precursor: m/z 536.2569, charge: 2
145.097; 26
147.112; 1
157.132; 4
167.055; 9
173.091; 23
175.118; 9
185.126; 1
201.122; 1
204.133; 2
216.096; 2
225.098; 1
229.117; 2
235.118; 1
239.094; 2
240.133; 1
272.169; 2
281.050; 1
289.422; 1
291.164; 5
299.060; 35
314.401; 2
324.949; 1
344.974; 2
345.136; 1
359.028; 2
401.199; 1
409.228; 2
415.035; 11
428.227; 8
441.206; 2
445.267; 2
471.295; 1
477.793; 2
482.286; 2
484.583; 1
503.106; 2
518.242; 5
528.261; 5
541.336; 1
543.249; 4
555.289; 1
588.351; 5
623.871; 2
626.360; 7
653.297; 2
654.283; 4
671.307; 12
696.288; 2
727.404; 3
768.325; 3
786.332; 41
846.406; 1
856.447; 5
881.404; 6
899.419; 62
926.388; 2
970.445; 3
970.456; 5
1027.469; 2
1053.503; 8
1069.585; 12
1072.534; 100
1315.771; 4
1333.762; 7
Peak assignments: [(147.112, "y1 +K"), (204.133, "y2 +G"), (291.164, "y3 +S"), (428.227, "y4 +H"), (543.249, "y5 +D"), (671.307, "y6 +Q"), (786.332, "y7 +D"), (899.419, "y8 +L"), (970.456, "y9 +A"), (173.091, "b2 +TA"), (401.199, "b4 +LD"), (653.297, "y6-18"), (654.283, "y6-17"), (768.325, "y7-18"), (881.404, "y8-18"), (441.206, "y8-18^2"), (145.097, "a2"), (157.132, "internal-AL-28"), (185.126, "internal-AL"), (201.122, "internal-LD-28"), (225.098, "internal-HS"), (229.117, "internal-LD")]
Candidate: TALDQDHSGK
Probability: 0.99
PTMs: none
Calculated monoisotopic mass: 1070.4993 Da
Cleavages seen: 9 of 9
From protein: Switch-associated protein 70 (SWAP70, Q9UH65)
Taxon: Homo sapiens
Observed mass: 1070.499 Da
Cleavage: one end was not made by the enzyme
Order taken from the database: none

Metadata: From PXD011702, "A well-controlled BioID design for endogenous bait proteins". The sample was obtained from Homo sapiens. Experimental condition: strain: HCT116; material: cells; treatment: doxorubicin and biotin; dose: doxorubicin 1 µM; biotin 50 µM; time: 24 h; medium: McCoy's 5A with dialyzed FBS; extract: streptavidin enrichment of biotinylated proteins. enzyme=trypsin. Mass spectrometer: Q Exactive. Charge deconvolution was applied to those fragments whose charge was readable.